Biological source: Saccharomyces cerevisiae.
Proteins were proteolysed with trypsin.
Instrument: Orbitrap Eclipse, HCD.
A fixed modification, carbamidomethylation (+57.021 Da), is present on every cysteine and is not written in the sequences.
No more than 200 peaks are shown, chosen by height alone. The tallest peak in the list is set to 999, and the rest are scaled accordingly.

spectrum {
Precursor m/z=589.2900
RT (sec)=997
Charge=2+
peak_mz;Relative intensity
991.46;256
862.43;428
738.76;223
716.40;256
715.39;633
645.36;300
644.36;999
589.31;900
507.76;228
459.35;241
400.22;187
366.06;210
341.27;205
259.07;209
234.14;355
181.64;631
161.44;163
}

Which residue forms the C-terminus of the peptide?
Lysine, symbol K.

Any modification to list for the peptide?
Yes, the peptide bears oxidation on M4.

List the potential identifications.
1. VSEM(ox)APDVVSK (0.99)

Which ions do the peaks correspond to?
644.36 y6, 715.39 y7, 862.43 y8, 234.14 y2, 645.36 y6 isotope, 716.40 y7 isotope

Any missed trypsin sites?
There are none.

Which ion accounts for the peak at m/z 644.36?
m/z 644.36 is due to y6, that is, the last 6 residues (PDVVSK), charge 1+.

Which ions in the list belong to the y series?
y2, y6, y7 and y8.

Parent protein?
Protein SNQ2 (SNQ2, P32568), residues 67 to 77.